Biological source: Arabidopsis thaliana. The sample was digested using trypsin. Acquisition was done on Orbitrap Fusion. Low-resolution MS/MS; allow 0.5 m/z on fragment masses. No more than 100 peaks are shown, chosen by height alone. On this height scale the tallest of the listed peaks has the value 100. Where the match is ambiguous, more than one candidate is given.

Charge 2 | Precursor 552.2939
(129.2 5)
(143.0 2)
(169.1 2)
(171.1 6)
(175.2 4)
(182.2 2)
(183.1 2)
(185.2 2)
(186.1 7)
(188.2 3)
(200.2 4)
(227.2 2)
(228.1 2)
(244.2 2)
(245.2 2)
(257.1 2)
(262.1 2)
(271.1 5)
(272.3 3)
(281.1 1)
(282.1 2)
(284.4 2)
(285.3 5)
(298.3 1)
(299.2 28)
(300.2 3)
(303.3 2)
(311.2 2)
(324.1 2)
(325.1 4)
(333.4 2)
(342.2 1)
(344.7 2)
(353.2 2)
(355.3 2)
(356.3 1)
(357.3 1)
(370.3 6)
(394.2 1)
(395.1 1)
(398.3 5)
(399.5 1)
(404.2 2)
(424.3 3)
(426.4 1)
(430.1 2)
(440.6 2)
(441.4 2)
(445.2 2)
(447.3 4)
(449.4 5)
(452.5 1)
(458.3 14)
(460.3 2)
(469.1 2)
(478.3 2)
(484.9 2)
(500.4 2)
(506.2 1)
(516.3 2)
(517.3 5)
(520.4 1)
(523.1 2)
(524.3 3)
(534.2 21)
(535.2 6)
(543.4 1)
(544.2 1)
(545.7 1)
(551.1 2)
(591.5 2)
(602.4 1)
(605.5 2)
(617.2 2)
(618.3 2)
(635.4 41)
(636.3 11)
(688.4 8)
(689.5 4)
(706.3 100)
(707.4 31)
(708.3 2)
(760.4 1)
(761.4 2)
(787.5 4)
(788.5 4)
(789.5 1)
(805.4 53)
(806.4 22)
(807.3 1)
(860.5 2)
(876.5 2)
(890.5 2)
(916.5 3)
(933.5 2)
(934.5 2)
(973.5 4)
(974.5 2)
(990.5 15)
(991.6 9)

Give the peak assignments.
175.2 y1 +R
262.1 y2 +S
447.3 y4 +NA
534.2 y5 +S
635.4 y6 +T
706.3 y7 +A
805.4 y8 +V
933.5 y9 +Q
990.5 y10 +G
171.1 b2 +LG
299.2 b3 +Q
398.3 b4 +V
244.2 y2-H2O
517.3 y5-NH3
688.4 y7-H2O
787.5 y8-H2O
916.5 y9-NH3
458.3 y9-H2O^2+
973.5 y10-NH3
271.1 a3
370.3 a4
399.5 b4 13C
535.2 y5 13C
636.3 y6 13C
689.5 y7-H2O 13C
707.4 y7 13C
806.4 y8 13C
974.5 y10-NH3 13C
991.6 y10 13C

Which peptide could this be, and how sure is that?
LGQVATSNASR
Assignment confidence: 0.99

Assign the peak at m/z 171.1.
m/z: 171.1 | Ion: b2 | Description: the first 2 residues (LG), charge 1+

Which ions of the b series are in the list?
b2, b3 and b4.